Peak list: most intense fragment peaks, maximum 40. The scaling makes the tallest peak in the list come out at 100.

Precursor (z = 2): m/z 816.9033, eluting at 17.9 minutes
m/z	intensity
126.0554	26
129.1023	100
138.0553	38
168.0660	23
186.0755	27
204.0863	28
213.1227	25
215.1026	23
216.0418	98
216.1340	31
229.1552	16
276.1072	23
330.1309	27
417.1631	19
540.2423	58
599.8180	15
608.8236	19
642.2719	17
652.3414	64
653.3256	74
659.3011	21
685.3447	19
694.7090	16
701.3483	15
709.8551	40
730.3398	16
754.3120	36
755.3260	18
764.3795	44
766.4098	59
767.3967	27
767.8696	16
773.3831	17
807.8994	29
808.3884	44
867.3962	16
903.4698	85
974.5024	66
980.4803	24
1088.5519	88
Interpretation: VDDSKNAHIIRYDS 0.99
Bond coverage: 10 of 13 | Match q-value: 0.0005 | Protein: Uncharacterized protein (HERILL_LOCUS6158, A0A7R8UNF1) | Taxon: Hermetia illucens | Stretches of unproven order: V1-D2, R11-D13
Annotated peaks:
b2+	215.1026
internal SK	216.1340
b3+	330.1309
b4+	417.1631
y4+	540.2423
y10-H2O++	599.8180
y10++	608.8236
b6-NH3+	642.2719
y11++	652.3414
y5+	653.3256
b6+	659.3011
y12-NH3++	701.3483
y12++	709.8551
b7+	730.3398
b13++	764.3795
y6+	766.4098
precursor-H2O++	807.8994
precursor-NH3++	808.3884
b8+	867.3962
y7+	903.4698
y8+	974.5024
b9+	980.4803
y9+	1088.5519

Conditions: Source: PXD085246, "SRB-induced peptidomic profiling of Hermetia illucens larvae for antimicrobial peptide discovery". Species of origin: Hermetia illucens. Sample conditions: material: whole larvae; time: fifth-instar larvae, 24 h after challenge; treatment: untreated control; extract: 8 M urea lysate, ultrafiltration filtrate (peptides). There was no protease digestion in this experiment. MS2 spectra: HCD, acquired on Q Exactive HF-X.